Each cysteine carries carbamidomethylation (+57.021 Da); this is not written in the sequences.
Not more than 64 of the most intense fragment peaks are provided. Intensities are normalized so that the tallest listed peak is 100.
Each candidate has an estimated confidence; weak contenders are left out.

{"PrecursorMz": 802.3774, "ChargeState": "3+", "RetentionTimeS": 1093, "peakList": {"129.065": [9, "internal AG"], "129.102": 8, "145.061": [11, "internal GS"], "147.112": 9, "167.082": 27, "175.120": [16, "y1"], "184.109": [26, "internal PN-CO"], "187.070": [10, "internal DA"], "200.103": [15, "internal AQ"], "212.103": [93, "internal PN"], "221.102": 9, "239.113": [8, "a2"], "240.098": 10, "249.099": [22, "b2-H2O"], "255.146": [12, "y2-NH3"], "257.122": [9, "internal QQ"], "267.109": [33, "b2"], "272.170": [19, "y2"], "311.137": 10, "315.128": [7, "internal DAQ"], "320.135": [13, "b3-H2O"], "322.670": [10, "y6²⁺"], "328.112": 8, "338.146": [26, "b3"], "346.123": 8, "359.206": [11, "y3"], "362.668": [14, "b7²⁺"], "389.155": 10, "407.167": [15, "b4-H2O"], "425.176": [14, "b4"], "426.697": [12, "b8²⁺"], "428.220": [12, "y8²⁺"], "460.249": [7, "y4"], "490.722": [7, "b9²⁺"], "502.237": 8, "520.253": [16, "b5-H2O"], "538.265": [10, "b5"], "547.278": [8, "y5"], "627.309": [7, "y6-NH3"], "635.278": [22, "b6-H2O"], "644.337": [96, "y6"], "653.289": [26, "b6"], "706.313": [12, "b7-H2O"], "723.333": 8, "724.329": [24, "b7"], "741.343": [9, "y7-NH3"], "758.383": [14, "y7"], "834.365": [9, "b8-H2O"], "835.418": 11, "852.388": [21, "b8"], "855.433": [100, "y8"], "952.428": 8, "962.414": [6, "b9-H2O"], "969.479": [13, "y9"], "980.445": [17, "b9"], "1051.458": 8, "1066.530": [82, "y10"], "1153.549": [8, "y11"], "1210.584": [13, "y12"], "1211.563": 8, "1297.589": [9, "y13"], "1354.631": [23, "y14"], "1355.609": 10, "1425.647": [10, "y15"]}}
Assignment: EHASIDAQQAGSGSPNPNPSTSPR
Probability: 99%
Modified residues: none | Molecular formula: C97H153N33O39 | Theoretical neutral mass: 2404.1003 Da | Precursor mass error: +4.2 ppm | Backbone bonds with an ion: 22 of 23 | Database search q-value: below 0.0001 | Source protein: NAD-dependent protein deacetylase sirtuin-2 (SIRT2, A0ABI8A887) | Organism: Felis catus | Observed mass: 2404.110 Da | Residues whose order the peaks leave open: E1-H2

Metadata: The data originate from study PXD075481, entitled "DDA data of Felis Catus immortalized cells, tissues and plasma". Origin (species): Felis catus. Resource study building a PeptideAtlas of the domestic cat proteome from immortalized feline cell lines, several tissues and serum using DDA proteomics. Tissues come from a single healthy cat, acquired as technical replicate runs; the aim is identification coverage, not comparison between groups. Experimental condition: material: brain tissue; health: healthy. Proteolysis: trypsin. Tandem mass spectra were obtained on Q Exactive HF by means of HCD fragmentation.